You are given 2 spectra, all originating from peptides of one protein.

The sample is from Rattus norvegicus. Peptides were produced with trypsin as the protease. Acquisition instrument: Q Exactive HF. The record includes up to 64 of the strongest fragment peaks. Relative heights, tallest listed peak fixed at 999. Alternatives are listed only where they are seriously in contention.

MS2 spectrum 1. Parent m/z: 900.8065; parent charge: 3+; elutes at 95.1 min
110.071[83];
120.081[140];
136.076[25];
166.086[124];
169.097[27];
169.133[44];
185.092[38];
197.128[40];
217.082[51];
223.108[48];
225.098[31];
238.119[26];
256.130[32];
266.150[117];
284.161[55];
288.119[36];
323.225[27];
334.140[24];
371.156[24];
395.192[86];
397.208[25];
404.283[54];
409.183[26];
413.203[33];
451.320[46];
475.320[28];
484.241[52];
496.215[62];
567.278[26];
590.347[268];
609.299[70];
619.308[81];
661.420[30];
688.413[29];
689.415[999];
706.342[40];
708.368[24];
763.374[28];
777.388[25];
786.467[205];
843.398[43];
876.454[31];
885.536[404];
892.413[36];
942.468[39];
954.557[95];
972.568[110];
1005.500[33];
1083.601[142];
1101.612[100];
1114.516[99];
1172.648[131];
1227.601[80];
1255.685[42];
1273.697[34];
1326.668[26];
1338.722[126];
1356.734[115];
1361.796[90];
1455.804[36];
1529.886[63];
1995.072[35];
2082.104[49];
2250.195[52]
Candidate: (tmtpro)-VADVPVSEATTVLGDVHSPAVEGF - 99%
Annotated peaks:
b4	689.415
b6	885.536
b3	590.347
b5	786.467
b8-H2O	1083.601
imm. F	120.081
b9	1172.648
y1	166.086
PVS-H2O internal	266.150
b11-H2O	1356.734
b7	972.568
b8	1101.612
y11	1114.516
b7-H2O	954.557
imm. H	110.071
y6	619.308
y12	1227.601
PVS internal	284.161
b1	404.283
PVSEA internal	484.241
b20	2250.195
SE internal	217.082
b18	2082.104
y2	223.108
VP-CO internal	169.133
y8	843.398
b10-H2O	1255.685
y7	706.342
VP internal	197.128
y9	942.468
SP internal	185.092
b12-H2O	1455.804
SEA internal	288.119
b17	1995.072
b10	1273.697
PVSE internal	413.203
SPA internal	256.130
HS internal	225.098
a4	661.420
b2	475.320
PA internal	169.097
SPA-H2O internal	238.119
y13	1326.668
GDVH internal	409.183
PAVE internal	397.208
y3-H2O	334.140

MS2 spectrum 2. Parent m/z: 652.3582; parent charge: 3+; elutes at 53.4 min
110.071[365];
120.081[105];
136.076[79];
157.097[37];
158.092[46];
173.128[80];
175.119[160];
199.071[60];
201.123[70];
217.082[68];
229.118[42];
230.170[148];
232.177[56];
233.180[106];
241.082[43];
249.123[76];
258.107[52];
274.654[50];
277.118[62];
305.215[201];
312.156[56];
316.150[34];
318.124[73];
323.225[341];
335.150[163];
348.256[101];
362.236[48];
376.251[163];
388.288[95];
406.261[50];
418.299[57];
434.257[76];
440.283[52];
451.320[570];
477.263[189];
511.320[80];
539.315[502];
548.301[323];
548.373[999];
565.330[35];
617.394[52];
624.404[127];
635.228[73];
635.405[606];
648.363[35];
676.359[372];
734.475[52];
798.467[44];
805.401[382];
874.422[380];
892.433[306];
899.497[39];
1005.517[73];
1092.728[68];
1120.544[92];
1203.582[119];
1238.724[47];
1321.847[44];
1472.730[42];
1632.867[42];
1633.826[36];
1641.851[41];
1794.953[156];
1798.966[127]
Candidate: (tmtpro)-GN(deam)AQESLDTVSPK(tmtpro) - 99%
Annotated peaks:
y2	548.373
y3	635.405
y1	451.320
b5	805.401
b6-H2O	874.422
b4	676.359
b3	548.301
b6	892.433
cleaved tag	305.215
b2	477.263
b9-H2O	1203.582
b8	1120.544
SL-CO internal	173.128
b7	1005.517
SL internal	201.123
ES internal	217.082
ES-H2O internal	199.071
y3-H2O	617.394
y4	734.475
QE internal	258.107
b1	362.236
LD internal	229.118
a4	648.363
SLD internal	316.150

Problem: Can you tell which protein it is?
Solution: Microtubule-associated protein 2 (Map2, P15146).